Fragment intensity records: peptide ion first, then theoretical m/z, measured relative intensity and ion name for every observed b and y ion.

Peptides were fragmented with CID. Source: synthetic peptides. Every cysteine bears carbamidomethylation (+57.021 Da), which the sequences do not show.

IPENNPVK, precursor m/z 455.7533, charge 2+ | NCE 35
147.113	1	y1
211.144	2	b2
229.142	1	y4++
246.181	1	y2
286.164	1	y5++
340.187	1	b3
343.234	1	y3
350.685	1	y6++
399.211	100	y7++
568.273	2	b5
571.320	2	y5
665.325	1	b6
700.362	10	y6
764.394	3	b7
797.415	16	y7

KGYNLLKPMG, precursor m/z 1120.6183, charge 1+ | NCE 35
349.187	1	b3
432.228	1	y4
463.230	2	b4
545.312	1	y5
576.314	7	b5
658.396	1	y6
689.398	42	b6
772.439	1	y7
817.493	100	b7
914.546	2	b8
935.502	1	y8
992.523	6	y9
1045.586	10	b9

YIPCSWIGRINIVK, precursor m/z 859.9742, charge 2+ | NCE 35
246.181	1	y2
277.155	1	b2
359.265	1	y3
374.207	1	b3
400.261	1	y7++
473.308	1	y4
534.238	1	b4
549.843	1	y9++
567.282	1	b9++
586.392	2	y5
593.359	1	y10++
621.270	1	b5
680.845	4	b11++
721.900	100	y12++
737.387	3	b12++
742.493	1	y6
778.443	2	y13++
786.921	2	b13++
799.515	5	y7
807.349	2	b6
912.599	3	y8
920.433	1	b7
977.455	1	b8
1098.678	2	y9
1133.556	1	b9
1185.710	3	y10
1246.640	2	b10
1345.741	1	y11
1360.683	1	b11
1442.794	7	y12
1473.767	5	b12
1572.836	4	b13

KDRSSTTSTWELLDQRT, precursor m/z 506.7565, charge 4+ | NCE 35
202.616	1	y3++
225.786	1	b6+++
244.129	1	b2
244.135	1	b4++
259.468	1	b7+++
260.130	1	y4++
276.167	1	y2
316.672	11	y5++
322.161	1	b9+++
338.175	1	b6++
373.214	10	y6++
384.188	5	b10+++
388.698	2	b7++
400.230	1	b3
404.225	11	y3
427.202	10	b11+++
432.215	1	b8++
437.735	2	y7++
464.897	35	b12+++
482.738	4	b9++
487.262	5	b4
502.591	1	b13+++
519.252	47	y4
540.934	10	b14+++
575.778	13	b10++
624.815	1	y10++
632.336	17	y5
632.641	17	y16+++
635.654	18	b16+++
640.299	33	b11++
675.338	1	y11++
675.342	1	b6
696.841	100	b12++
745.420	4	y6
753.383	5	b13++
769.378	1	y13++
810.897	1	b14++
863.422	1	b8
874.463	1	y7
890.945	1	y15++
948.458	1	y16++
1060.542	1	y8

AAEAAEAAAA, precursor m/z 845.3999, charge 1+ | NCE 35
272.124	1	b3
303.166	1	y4
343.161	1	b4
414.198	3	b5
432.209	1	y5
503.246	1	y6
543.241	4	b6
574.283	1	y7
614.278	13	b7
685.315	52	b8
703.326	1	y8
756.352	100	b9
774.363	1	y9

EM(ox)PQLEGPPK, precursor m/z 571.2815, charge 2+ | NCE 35
244.166	2	y2
264.145	1	y5++
277.085	9	b2
341.218	10	y3
374.138	1	b3
398.240	30	y4
433.243	100	y8++
502.197	1	b4
506.760	3	y9++
527.282	22	y5
615.281	2	b5
640.366	11	y6
744.323	2	b6
768.425	6	y7
801.345	1	b7
865.478	46	y8
898.398	1	b8
995.450	1	b9
1012.513	1	y9

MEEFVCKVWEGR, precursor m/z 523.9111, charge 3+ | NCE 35
175.119	1	y1
181.095	1	y3++
232.140	4	y2
261.090	13	b2
274.135	1	y4++
323.669	1	y5++
361.183	4	y3
387.716	3	y6++
390.133	5	b3
462.701	1	b7++
467.732	12	y7++
512.236	10	b8++
517.266	12	y8++
537.201	2	b4
547.262	16	y4
590.800	29	y9++
605.275	3	b9++
636.270	2	b5
646.331	15	y5
655.322	100	y10++
669.797	1	b10++
698.307	1	b11++
719.843	55	y11++
774.426	1	y6
796.300	1	b6
924.395	2	b7
934.456	1	y7
1023.464	1	b8
1033.525	1	y8
1209.543	1	b9

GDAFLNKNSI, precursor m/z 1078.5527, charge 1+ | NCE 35
333.177	1	y3
391.161	3	b4
461.272	18	y4
504.245	12	b5
575.315	31	y5
618.288	12	b6
688.399	28	y6
746.383	19	b7
835.467	14	y7
860.426	62	b8
906.504	100	y8
947.458	57	b9
1021.531	2	y9

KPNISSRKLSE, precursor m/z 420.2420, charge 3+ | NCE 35
148.060	3	y1
226.155	1	b2
227.145	1	b4++
235.092	2	y2
270.661	1	b5++
314.177	1	b6++
340.198	1	b3
348.177	1	y3
360.206	1	y6++
392.227	2	b7++
403.722	1	y7++
453.282	1	b4
456.275	1	b8++
460.264	2	y8++
476.271	1	y4
512.817	4	b9++
517.285	7	y9++
540.314	1	b5
556.333	19	b10++
565.812	100	y10++
627.346	1	b6
632.373	1	y5
719.405	1	y6
783.447	1	b7
806.437	2	y7
919.521	1	y8
1033.564	1	y9

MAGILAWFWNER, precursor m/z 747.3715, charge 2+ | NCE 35
260.106	7	b3
304.162	4	y2
373.190	14	b4
418.204	18	y3
469.219	1	y6++
486.274	18	b5
557.312	33	b6
561.280	1	y8++
604.284	42	y4
617.822	1	y9++
646.333	4	y10++
681.851	3	y11++
743.391	1	b7
751.352	2	y5
890.459	26	b8
937.432	100	y6
1008.469	83	y7
1076.539	15	b9
1121.553	83	y8
1190.582	4	b10
1234.637	2	y9
1291.658	5	y10
1319.624	4	b11
1362.695	1	y11

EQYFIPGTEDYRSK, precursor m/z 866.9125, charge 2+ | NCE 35
258.108	1	b2
390.246	1	y3
421.172	2	b3
449.717	1	y7++
478.228	1	y8++
526.754	3	y9++
553.309	8	y4
568.240	4	b4
583.296	1	y10++
656.830	1	y11++
668.336	2	y5
681.324	8	b5
738.362	4	y12++
750.344	1	b12++
778.377	1	b6
793.860	1	b13++
797.379	1	y6
802.391	3	y13++
898.427	1	y7
936.446	1	b8
955.448	3	y8
1052.501	100	y9
1065.489	1	b9
1165.585	8	y10
1180.516	1	b10
1312.653	4	y11
1343.579	1	b11
1475.717	2	y12
1499.680	1	b12
1586.712	1	b13
1603.775	1	y13

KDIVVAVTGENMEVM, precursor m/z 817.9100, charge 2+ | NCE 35
244.129	2	b2
249.127	2	y2
357.213	3	b3
363.231	2	b7++
378.169	3	y3
442.266	3	b9++
456.282	11	b4
509.210	4	y4
555.350	34	b5
623.253	6	y5
626.387	28	b6
629.329	11	b12++
693.850	46	b13++
725.456	100	b7
743.385	82	b14++
752.295	18	y6
809.317	18	y7
826.503	14	b8
883.525	5	b9
910.365	71	y8
1009.433	16	y9
1012.567	10	b10
1080.470	31	y10
1126.610	5	b11
1179.538	10	y11
1257.651	7	b12
1278.607	3	y12
1386.693	22	b13
1391.691	1	y13
1485.762	1	b14
1506.718	1	y14

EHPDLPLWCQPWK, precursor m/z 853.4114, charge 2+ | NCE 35
267.109	12	b2
333.192	1	y2
345.166	1	b6++
364.162	1	b3
430.245	8	y3
479.188	5	b4
509.252	1	y7++
557.779	2	y8++
558.303	3	y4
592.273	20	b5
614.321	3	y9++
638.793	1	b10++
687.319	2	b11++
689.325	1	b6
718.334	14	y5
720.361	66	y11++
780.359	7	b12++
788.890	12	y12++
802.409	3	b7
904.413	12	y6
988.489	5	b8
1017.497	3	y7
1114.550	91	y8
1148.519	2	b9
1227.634	16	y9
1276.578	6	b10
1342.661	4	y10
1373.631	1	b11
1439.714	100	y11
1559.710	2	b12
1576.773	1	y12

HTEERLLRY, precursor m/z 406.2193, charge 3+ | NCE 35
120.061	1	b2++
182.081	1	y1
184.582	1	b3++
226.137	1	y3++
239.114	5	b2
249.103	1	b4++
282.679	1	y4++
327.154	2	b5++
338.182	1	y2
360.729	16	y5++
368.156	9	b3
383.696	1	b6++
425.251	100	y6++
440.238	1	b7++
451.266	3	y3
489.772	14	y7++
497.199	2	b4
518.288	3	b8++
540.296	59	y8++
564.350	4	y4
653.300	1	b5
766.384	1	b6
879.468	1	b7